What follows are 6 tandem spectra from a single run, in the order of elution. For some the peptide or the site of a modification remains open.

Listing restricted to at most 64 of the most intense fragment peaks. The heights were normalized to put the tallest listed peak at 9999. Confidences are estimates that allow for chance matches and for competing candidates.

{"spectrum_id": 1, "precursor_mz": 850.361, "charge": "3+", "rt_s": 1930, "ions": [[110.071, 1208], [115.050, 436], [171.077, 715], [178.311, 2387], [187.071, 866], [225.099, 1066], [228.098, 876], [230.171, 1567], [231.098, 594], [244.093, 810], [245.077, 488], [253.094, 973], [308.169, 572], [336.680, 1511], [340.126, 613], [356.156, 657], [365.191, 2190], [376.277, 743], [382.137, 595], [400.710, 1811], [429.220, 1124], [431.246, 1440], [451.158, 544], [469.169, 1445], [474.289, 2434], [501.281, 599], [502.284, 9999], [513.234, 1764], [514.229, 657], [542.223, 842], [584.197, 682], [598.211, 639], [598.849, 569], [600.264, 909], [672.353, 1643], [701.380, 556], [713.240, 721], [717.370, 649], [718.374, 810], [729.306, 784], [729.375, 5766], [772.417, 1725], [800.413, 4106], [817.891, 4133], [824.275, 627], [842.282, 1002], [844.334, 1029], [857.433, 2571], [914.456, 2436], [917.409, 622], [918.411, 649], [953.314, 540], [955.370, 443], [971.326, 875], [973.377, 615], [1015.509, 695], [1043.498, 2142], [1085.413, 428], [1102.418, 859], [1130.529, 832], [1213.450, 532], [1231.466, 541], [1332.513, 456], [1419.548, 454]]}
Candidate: [TMT6plex]-SGGAP[Oxidation]GGAGGESSTEEEDESHDEL - 75% / anything else - 25%
Neutral mass: 2548.061 Da
Ions assigned:
  110.07 imm. H
  115.05 internal GG
  171.08 internal P[Oxidation]G
  187.07 internal GE
  225.10 internal SH
  228.10 internal P[Oxidation]GG
  230.17 intact tag
  231.10 internal TE
  244.09 internal GGE
  245.08 internal ED
  253.09 internal HD
  340.13 internal SHD
  356.16 internal P[Oxidation]GGAG
  382.14 internal HDE
  431.25 b3+
  469.17 internal DESH
  474.29 a4+
  502.28 b4+
  513.23 y4+
  600.26 y5+
  672.35 b6+
  701.38 a7+
  729.31 y6+
  729.38 b7+
  772.42 a8+
  800.41 b8+
  844.33 y7+
  857.43 b9+
  914.46 b10+
  955.37 y8-H2O+
  973.38 y8+
  1015.51 a11+
  1043.50 b11+
  1102.42 y9+
  1130.53 b12+
  1213.45 y10-H2O+
  1231.47 y10+
  1332.51 y11+
  1419.55 y12+

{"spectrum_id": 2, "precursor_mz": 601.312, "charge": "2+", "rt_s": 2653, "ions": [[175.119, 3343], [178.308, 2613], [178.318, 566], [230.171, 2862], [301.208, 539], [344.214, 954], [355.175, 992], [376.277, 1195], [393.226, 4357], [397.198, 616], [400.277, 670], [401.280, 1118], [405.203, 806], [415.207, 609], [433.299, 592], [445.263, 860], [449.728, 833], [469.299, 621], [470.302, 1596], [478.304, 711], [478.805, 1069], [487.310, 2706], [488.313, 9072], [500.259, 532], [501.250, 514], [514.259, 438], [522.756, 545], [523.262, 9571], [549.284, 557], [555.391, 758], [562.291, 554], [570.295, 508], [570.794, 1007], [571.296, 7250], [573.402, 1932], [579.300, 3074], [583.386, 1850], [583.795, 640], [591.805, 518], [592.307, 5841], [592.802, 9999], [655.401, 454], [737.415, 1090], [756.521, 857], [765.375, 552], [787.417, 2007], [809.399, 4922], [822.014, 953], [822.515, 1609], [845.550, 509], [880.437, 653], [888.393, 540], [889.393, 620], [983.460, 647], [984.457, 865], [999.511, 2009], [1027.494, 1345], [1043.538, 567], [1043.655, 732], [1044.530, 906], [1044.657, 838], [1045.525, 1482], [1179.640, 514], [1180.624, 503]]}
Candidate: [TMT6plex]-NLNTDAFR plus a sodium ion in place of a proton (+21.982 Da), site not determined - 90%
Neutral mass: 1200.609 Da
Ions assigned:
  175.12 y1+
  230.17 intact tag
  344.21 b1+
  393.23 y3+
  592.31 p-H2O++
  592.80 p-NH3++
  809.40 b5+
  880.44 b6+

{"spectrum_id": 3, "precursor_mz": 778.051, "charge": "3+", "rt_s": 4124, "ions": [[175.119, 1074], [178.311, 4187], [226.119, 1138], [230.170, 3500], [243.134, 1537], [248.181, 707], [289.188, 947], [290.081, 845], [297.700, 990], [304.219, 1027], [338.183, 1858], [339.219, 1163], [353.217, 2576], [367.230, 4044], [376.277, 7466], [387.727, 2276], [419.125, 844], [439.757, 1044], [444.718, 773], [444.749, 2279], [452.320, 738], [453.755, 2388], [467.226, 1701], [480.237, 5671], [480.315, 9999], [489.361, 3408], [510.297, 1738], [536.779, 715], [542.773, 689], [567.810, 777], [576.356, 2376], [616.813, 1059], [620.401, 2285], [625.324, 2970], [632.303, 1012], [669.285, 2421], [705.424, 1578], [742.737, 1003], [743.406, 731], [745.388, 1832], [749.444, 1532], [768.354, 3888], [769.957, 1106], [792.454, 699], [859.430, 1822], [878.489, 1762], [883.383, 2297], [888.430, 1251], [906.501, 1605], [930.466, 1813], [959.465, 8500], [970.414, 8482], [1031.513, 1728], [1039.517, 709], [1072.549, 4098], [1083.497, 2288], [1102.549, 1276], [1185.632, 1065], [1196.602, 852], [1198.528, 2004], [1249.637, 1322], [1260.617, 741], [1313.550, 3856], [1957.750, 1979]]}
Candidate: [TMT6plex]-HLPQSNLN[Deamidated]DISDVSDEYR - 99%
Modifications: a TMT 6/10/11-plex tag on the N-terminus and deamidation on N8
Neutral mass: 2331.131 Da
Order not shown by the fragments: S14-D15
Ions assigned:
  175.12 y1+
  226.12 internal PQ
  230.17 intact tag
  289.19 b3++
  338.18 y2+
  353.22 b4++
  367.23 b1+
  387.73 b5-H2O++
  444.75 b6-H2O++
  452.32 a2+
  453.76 b6++
  467.23 y3+
  480.32 b2+
  510.30 b7++
  567.81 b8++
  616.81 b9-NH3++
  625.32 b9++
  669.29 y5+
  705.42 b4+
  768.35 y6+
  792.45 b5+
  883.38 y7+
  906.50 b6+
  970.41 y8+
  1083.50 y9+
  1198.53 y10+
  1249.64 b9+
  1313.55 y11+

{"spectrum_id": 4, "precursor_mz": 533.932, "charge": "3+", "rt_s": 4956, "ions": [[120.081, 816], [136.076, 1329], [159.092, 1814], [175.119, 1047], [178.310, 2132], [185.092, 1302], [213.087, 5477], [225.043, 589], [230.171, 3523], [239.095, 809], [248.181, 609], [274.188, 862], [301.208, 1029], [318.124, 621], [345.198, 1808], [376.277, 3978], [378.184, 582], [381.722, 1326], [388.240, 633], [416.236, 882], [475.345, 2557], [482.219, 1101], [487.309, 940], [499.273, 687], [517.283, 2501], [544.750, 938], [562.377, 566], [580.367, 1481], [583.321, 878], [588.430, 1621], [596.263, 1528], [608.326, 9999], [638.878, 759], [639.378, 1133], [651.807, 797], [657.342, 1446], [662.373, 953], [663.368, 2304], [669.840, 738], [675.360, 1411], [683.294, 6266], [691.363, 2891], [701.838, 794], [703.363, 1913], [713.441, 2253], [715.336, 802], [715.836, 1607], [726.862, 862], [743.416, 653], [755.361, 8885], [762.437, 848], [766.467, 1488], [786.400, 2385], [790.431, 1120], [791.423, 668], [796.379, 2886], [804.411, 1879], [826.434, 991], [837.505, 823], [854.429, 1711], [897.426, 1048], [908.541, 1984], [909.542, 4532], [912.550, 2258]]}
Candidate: [TMT6plex]-N[Deamidated]ATWTLSNFC[Carbamidomethyl]R - 99%
Modifications: a TMT 6/10/11-plex tag on the N-terminus, deamidation on N1 and carbamidomethylation on C10
Neutral mass: 1598.774 Da
Order not shown by the fragments: F9-C10
Ions assigned:
  120.08 imm. F
  159.09 imm. W
  175.12 y1+
  230.17 intact tag
  318.12 y2-NH3+
  345.20 b1+
  388.24 a2+
  416.24 b2+
  482.22 y3+
  499.27 b3-H2O+
  517.28 b3+
  596.26 y4+
  683.29 y5+
  703.36 b4+
  786.40 b5-H2O+
  796.38 y6+
  804.41 b5+
  897.43 y7+

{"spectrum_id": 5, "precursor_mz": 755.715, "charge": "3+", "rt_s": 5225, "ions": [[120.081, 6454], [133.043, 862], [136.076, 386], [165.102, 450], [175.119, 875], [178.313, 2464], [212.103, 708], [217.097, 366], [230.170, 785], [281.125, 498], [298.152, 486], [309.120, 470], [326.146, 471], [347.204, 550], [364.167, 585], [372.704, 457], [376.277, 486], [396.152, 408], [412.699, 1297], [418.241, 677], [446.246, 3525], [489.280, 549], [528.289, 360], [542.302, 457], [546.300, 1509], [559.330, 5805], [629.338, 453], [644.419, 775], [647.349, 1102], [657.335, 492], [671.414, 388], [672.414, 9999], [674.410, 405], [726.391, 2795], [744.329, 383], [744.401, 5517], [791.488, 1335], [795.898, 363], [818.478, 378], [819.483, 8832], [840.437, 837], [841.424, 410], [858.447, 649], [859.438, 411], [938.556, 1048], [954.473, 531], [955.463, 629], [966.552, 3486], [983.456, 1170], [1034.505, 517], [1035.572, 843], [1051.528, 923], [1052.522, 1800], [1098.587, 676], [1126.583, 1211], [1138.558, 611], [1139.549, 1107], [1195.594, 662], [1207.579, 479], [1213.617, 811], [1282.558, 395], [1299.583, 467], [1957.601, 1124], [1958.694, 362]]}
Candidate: [TMT6plex]-TDIIFFC[Carbamidomethyl]SPN[Ammonia-loss]NPTGAAATR - 70% / anything else - 30%
Neutral mass: 2264.123 Da
Ions assigned:
  120.08 imm. F
  133.04 imm. C(cam)
  165.10 y3-H2O++
  175.12 y1+
  212.10 internal NP
  230.17 intact tag
  309.12 internal PN[Ammonia-loss]N
  347.20 y3+
  372.70 y8++
  396.15 internal SPN[Ammonia-loss]N
  418.24 y4+
  446.25 b2+
  489.28 y5+
  528.29 y6-H2O+
  546.30 y6+
  559.33 b3+
  629.34 y7-H2O+
  644.42 a4+
  647.35 y7+
  672.41 b4+
  726.39 y8-H2O+
  744.40 y8+
  791.49 a5+
  819.48 b5+
  840.44 y9-H2O+
  841.42 y9-NH3+
  858.45 y9+
  938.56 a6+
  955.46 y10+
  966.55 b6+
  1034.51 y11-H2O+
  1052.52 y11+
  1098.59 a7+
  1126.58 b7+
  1139.55 y12+
  1195.59 b8-H2O+
  1213.62 b8+
  1282.56 y13-NH3+
  1299.58 y13+

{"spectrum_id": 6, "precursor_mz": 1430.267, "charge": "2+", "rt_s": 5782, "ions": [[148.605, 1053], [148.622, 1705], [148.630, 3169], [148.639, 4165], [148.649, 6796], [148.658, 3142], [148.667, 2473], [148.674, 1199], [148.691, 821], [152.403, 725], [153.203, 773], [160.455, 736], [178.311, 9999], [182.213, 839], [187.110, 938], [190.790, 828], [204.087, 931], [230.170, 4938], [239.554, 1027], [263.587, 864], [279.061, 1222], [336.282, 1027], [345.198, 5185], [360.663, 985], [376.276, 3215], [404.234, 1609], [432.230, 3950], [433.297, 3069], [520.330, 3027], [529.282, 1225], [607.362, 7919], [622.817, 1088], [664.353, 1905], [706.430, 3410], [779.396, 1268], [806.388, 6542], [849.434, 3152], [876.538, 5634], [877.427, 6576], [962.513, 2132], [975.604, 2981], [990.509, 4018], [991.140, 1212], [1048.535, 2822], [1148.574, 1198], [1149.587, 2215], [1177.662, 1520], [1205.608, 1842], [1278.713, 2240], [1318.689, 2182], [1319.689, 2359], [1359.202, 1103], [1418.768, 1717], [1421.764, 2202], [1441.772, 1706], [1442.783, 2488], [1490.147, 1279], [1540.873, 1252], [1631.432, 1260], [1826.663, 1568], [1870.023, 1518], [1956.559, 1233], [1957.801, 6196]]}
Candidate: [TMT6plex]-DSPYNALGTGLVYTSDVGLVSSGK[TMT6plex] as its M+1 isotope - 99%
Modifications: a TMT 6/10/11-plex tag on the N-terminus and a TMT 6/10/11-plex tag on K24
Neutral mass: 2858.519 Da (M+1 peak)
Order not shown by the fragments: Y4-N5, G8-T9, S15-D16, G18-L19
Ions assigned:
  187.11 internal VS
  230.17 intact tag
  345.20 b1+
  376.28 y1+
  404.23 a2+
  432.23 b2+
  433.30 y2+
  520.33 y3+
  529.28 b3+
  607.36 y4+
  706.43 y5+
  806.39 b5+
  849.43 a6+
  876.54 y7+
  877.43 b6+
  962.51 a7+
  975.60 y8+
  990.51 b7+
  1148.57 b9+
  1149.59 b9+ 13C
  1177.66 y10+
  1205.61 b10+
  1278.71 y11+
  1318.69 b11+
  1319.69 b11+ 13C
  1441.77 y12+
  1442.78 y12+ 13C

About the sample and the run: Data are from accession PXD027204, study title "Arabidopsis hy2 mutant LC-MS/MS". Derived from Arabidopsis thaliana. The sample: strain: Col-4; material: seedlings; genotype: wild type; medium: half-strength Murashige and Skoog, 1% sucrose, agar; fraction: 5. Protease used: trypsin. The instrument was Orbitrap Fusion Lumos, and the fragmentation method was HCD.